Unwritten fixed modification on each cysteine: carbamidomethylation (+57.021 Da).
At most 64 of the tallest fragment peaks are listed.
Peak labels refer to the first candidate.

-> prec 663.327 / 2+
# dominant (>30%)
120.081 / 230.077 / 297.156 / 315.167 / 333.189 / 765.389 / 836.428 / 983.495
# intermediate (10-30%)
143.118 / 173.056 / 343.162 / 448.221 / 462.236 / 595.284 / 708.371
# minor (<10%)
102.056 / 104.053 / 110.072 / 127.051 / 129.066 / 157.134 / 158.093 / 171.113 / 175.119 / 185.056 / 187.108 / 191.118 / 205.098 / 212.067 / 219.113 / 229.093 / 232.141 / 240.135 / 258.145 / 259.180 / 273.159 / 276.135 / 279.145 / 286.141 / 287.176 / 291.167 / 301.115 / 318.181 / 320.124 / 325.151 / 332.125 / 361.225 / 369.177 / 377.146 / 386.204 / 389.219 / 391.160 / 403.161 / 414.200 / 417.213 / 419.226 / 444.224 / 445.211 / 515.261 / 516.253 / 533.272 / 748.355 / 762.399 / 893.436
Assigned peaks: {"y1 +R": 175.119, "y2 +G": 232.141, "y3 +T": 333.189, "y5 +FD": 595.284, "y6 +L": 708.371, "y7 +G": 765.389, "y8 +A": 836.428, "y9 +F": 983.495, "b2 +GD": 173.056, "b3 +G": 230.077, "b4 +I": 343.162, "y1-NH3": 158.093, "b3-H2O": 212.067, "b4-H2O": 325.151, "a4": 315.167, "AG internal": 129.066, "GI-CO internal": 143.118, "GI internal": 171.113, "FA-CO internal": 191.118, "FA internal": 219.113, "FAG internal": 276.135, "DGI internal": 286.141, "GIF internal": 318.181, "GIFA internal": 389.219, "F immonium": 120.081}
Proposed peptide: GDGIFAGLFDTGR
Conf.: 99%
Theoretical neutral mass: 1324.6412 Da; From protein: GMP synthase [glutamine-hydrolyzing] (guaA, A1B8B9); Location: 119-131; Organism: Paracoccus denitrificans; Measured neutral mass: 1324.639 Da; Stretches of unproven order: G1-D2, F9-D10
Probable co-eluting peptide: AAGAEIVGAEDLMETIQSGK (3+), giving y3 291.167, y4 419.226, y7 762.399, y8 893.436

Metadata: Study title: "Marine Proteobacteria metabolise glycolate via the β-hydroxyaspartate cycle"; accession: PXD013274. Organism(s): Paracoccus denitrificans PD1222. Sample conditions: strain: PD1222; material: cells; time: mid-exponential phase; extract: SDS lysate, tryptic peptides (SP3). The proteins had been digested by trypsin. Instrument for these spectra: Q Exactive.